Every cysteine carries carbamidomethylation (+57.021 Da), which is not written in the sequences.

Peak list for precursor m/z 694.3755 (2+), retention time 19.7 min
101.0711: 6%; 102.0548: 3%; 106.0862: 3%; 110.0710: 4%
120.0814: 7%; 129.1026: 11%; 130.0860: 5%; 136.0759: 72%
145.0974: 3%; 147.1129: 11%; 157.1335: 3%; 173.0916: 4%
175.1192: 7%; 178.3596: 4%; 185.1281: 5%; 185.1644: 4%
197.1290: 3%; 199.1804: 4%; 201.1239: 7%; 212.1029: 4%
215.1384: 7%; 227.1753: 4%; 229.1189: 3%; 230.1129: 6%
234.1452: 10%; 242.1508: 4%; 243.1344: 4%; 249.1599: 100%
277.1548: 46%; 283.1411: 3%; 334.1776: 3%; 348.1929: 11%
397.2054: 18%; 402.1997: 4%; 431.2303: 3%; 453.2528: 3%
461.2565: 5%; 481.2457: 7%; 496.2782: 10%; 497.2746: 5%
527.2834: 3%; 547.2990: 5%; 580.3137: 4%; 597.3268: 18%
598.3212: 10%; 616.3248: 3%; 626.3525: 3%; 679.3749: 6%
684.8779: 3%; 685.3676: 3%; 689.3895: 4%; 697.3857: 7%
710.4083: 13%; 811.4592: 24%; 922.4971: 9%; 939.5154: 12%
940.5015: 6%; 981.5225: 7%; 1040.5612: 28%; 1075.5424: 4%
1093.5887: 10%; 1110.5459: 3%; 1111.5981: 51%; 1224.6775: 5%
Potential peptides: {"YLATQTLTVYSK": "99%"}
Chemical formula: C64H102N14O20
Theoretical neutral mass: 1386.7395 Da
Precursor error: -2.2 ppm
Cleavages seen: 11 of 11
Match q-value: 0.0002
Precursor neutral mass: 1386.736 Da
Residues whose order the peaks leave open: none
Interpreted peaks: 101.0711 is imm(Q); 129.1026 is y1-H2O+; 130.0860 is y1-NH3+; 136.0759 is imm(Y); 145.0974 is AT-CO internal; 147.1129 is y1+; 157.1335 is LA-CO internal; 173.0916 is AT internal; 185.1281 is LA internal; 197.1290 is TL-H2O internal; 201.1239 is TV internal; 212.1029 is TQ-H2O internal; 215.1384 is TL internal; 230.1129 is TQ internal; 234.1452 is y2+; 249.1599 is a2+; 277.1548 is b2+; 348.1929 is b3+; 397.2054 is y3+; 402.1997 is ATQT internal; 431.2303 is b4-H2O+; 461.2565 is y8-H2O++; 496.2782 is y4+; 547.2990 is y10-H2O++; 597.3268 is y5+; 685.3676 is prec-H2O++; 710.4083 is y6+; 811.4592 is y7+; 922.4971 is y8-NH3+; 939.5154 is y8+; 1040.5612 is y9+; 1093.5887 is y10-H2O+; 1111.5981 is y10+; 1224.6775 is y11+

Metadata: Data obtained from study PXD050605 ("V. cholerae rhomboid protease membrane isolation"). The specimen is from Vibrio cholerae O1 biovar El Tor str. N16961. The sample: strain: N16961; material: membrane fraction; fraction: gel band 10. The protease used was trypsin. The measurements were made on Orbitrap Fusion Lumos.